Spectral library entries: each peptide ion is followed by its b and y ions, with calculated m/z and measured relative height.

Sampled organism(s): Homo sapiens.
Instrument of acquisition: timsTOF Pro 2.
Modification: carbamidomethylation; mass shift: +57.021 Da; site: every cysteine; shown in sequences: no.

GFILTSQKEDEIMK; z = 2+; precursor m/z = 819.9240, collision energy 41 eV
pk 278.153 880 (y2), pk 318.181 320 (b3), pk 391.237 267 (y3), pk 431.265 1000 (b4),
pk 520.280 307 (y4), pk 532.313 147 (b5), pk 635.307 733 (y5), pk 764.349 387 (y6),
pk 875.499 133 (b8), pk 1004.541 387 (b9), pk 1020.503 400 (y8), pk 1107.535 573 (y9),
pk 1119.568 133 (b10), pk 1208.583 347 (y10), pk 1248.611 560 (b11), pk 1321.667 133 (y11),
pk 1361.695 133 (b12)

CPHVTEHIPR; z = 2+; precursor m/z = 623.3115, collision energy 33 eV
pk 272.172 1000 (y2), pk 385.256 247 (y3), pk 395.150 567 (b3), pk 522.315 887 (y4),
pk 651.357 268 (y5), pk 752.405 711 (y6), pk 851.473 649 (y7), pk 861.367 443 (b7),
pk 974.451 990 (b8), pk 988.532 278 (y8)

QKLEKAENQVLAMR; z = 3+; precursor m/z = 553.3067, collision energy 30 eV
pk 359.207 136 (y6^2), pk 377.197 330 (y3), pk 471.256 716 (b8^2), pk 490.281 841 (y4),
pk 499.287 136 (b4), pk 580.316 909 (y10^2), pk 589.349 807 (y5), pk 698.420 625 (b6),
pk 701.380 898 (y12^2), pk 717.408 239 (y6), pk 765.427 420 (y13^2), pk 831.451 1000 (y7),
pk 941.505 318 (b8), pk 1031.530 614 (y9), pk 1159.625 250 (y10)

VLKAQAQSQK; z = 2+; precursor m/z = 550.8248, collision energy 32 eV
pk 362.203 234 (y3), pk 412.292 915 (b4), pk 490.262 213 (y4), pk 540.350 277 (b5),
pk 561.299 404 (y5), pk 611.388 702 (b6), pk 689.358 511 (y6), pk 760.395 1000 (y7),
pk 888.490 660 (y8), pk 1001.574 500 (y9)

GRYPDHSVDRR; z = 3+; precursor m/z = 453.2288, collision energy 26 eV
pk 214.130 264 (b2), pk 331.220 571 (y2), pk 363.670 231 (b6^2), pk 377.193 417 (b3),
pk 385.207 1000 (y6^2), pk 442.720 604 (y7^2), pk 491.247 264 (y8^2), pk 572.778 297 (y9^2),
pk 589.273 604 (b5), pk 632.347 396 (y5)

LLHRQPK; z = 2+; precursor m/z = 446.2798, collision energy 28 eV
pk 227.175 170 (b2), pk 244.166 610 (y2), pk 364.234 170 (b3), pk 372.224 270 (y3),
pk 520.335 206 (b4), pk 528.325 610 (y4), pk 648.394 518 (b5), pk 665.384 1000 (y5),
pk 778.468 454 (y6)

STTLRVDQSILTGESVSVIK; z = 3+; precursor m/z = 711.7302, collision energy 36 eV
pk 359.265 200 (y3), pk 446.297 120 (y4), pk 494.757 448 (b9^2), pk 545.366 576 (y5),
pk 551.299 656 (b10^2), pk 559.320 416 (b5), pk 632.398 344 (y6), pk 658.364 1000 (b12^2),
pk 658.388 352 (b6), pk 686.875 168 (b13^2), pk 761.440 376 (y7), pk 773.415 216 (b7),
pk 818.462 696 (y8), pk 901.474 408 (b8), pk 919.509 896 (y9), pk 922.528 224 (y17^2),
pk 973.052 168 (y18^2), pk 988.506 200 (b9), pk 1032.594 408 (y10), pk 1101.590 384 (b10),
pk 1145.678 128 (y11), pk 1214.674 176 (b11)

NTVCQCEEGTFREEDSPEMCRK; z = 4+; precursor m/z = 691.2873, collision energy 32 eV
pk 216.098 87 (b2), pk 297.646 516 (y4^2), pk 303.214 310 (y2), pk 315.166 357 (b3),
pk 410.694 460 (y6^2), pk 454.210 1000 (y7^2), pk 463.245 246 (y3), pk 475.197 159 (b4),
pk 594.285 79 (y4), pk 603.255 87 (b5), pk 718.816 349 (y11^2), pk 723.328 103 (y5),
pk 806.330 587 (b13^2), pk 820.380 468 (y6), pk 842.875 310 (y13^2), pk 871.385 198 (y14^2),
pk 907.412 95 (y7), pk 935.907 580 (y15^2), pk 971.881 79 (b16^2), pk 1000.428 508 (y16^2),
pk 1022.439 175 (y8), pk 1080.443 976 (y17^2), pk 1144.472 79 (y18^2), pk 1230.464 389 (b20^2)

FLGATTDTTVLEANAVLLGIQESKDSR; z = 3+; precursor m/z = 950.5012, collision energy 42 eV
pk 261.160 137 (b2), pk 318.181 1000 (b3), pk 377.178 221 (y3), pk 389.218 926 (b4),
pk 425.207 547 (y7^2), pk 490.266 526 (b5), pk 505.273 326 (y4), pk 510.259 411 (y9^2),
pk 566.801 126 (y10^2), pk 592.305 263 (y5), pk 706.341 253 (b7), pk 721.348 221 (y6),
pk 765.418 779 (y14^2), pk 800.936 453 (y15^2), pk 849.406 105 (y7), pk 865.458 347 (y16^2),
pk 922.000 463 (y17^2), pk 962.490 295 (y8), pk 971.534 610 (y18^2), pk 1007.504 453 (b10),
pk 1019.512 537 (y9), pk 1022.058 684 (y19^2), pk 1072.582 389 (y20^2), pk 1130.095 274 (y21^2),
pk 1132.596 495 (y10), pk 1180.619 653 (y22^2), pk 1231.143 769 (y23^2), pk 1245.680 116 (y11),
pk 1249.631 221 (b12), pk 1295.172 126 (y25^2), pk 1344.748 358 (y12), pk 1529.828 884 (y14),
pk 1600.865 305 (y15)

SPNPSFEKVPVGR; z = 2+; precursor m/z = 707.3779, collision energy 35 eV
pk 299.135 128 (b3), pk 428.262 1000 (y4), pk 483.220 468 (b5), pk 527.330 372 (y5),
pk 630.288 255 (b6), pk 655.425 404 (y6), pk 759.331 532 (b7), pk 784.468 479 (y7),
pk 887.426 117 (b8), pk 931.536 415 (y8), pk 986.494 458 (b9), pk 1018.568 575 (y9),
pk 1115.621 638 (y10), pk 1229.664 585 (y11)